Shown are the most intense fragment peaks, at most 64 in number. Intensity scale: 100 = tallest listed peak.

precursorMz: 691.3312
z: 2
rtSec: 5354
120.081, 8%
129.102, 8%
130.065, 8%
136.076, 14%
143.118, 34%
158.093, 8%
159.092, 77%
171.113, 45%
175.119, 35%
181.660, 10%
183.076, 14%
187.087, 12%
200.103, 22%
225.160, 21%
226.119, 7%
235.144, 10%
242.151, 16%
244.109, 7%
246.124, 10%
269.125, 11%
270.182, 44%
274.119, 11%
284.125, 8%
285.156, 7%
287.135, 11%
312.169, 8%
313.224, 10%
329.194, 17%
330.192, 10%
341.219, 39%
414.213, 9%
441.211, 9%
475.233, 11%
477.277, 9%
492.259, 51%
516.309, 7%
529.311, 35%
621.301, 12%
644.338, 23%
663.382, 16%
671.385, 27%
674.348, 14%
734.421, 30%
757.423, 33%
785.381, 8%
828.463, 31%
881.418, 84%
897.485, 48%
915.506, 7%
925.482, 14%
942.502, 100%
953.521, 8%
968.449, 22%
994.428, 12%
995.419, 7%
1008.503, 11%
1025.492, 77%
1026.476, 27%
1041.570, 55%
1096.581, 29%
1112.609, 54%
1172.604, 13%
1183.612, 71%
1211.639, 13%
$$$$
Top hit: GLWGSPYEPGYR
Certainty: 99%
Alternatives: none
Monoisotopic mass: 1380.6463 Da
Cleavages seen: 6 of 11
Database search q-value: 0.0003
Protein match: Probable inactive lipase Rv1592c (Rv1592c, P9WK89)
Protein positions: 166-177
Order not fixed by the main ion series: G1-L2, W3-G4, P6-Y7, P9-Y11
Peak identities: 136.076 [imm(Y)], 143.118 [a(2)], 158.093 [y(1)-NH3], 159.092 [imm(W)], 171.113 [b(2)], 175.119 [y(1)], 284.125 [int EPG], 329.194 [a(3)], 414.213 [b(4)], 441.211 [y(7)++], 475.233 [y(4)-NH3], 492.259 [y(4)], 621.301 [y(5)], 881.418 [y(7)], 968.449 [y(8)], 1026.476 [b(10)-H2O]
Likely co-fragmented peptide: VAVAVNALDSIGPR (2+, m/z 691.39): 270.182 [b(3)], 341.219 [b(4)], 529.311 [y(5)], 644.338 [y(6)], 757.423 [y(7)], 828.463 [y(8)], 942.502 [y(9)], 1041.570 [y(10)], 1112.609 [y(11)]

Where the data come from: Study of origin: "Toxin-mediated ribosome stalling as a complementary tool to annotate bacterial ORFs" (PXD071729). The sample originates from Mycobacterium tuberculosis H37Rv. The peptides come from proteins digested with trypsin. The instrument was Orbitrap Eclipse.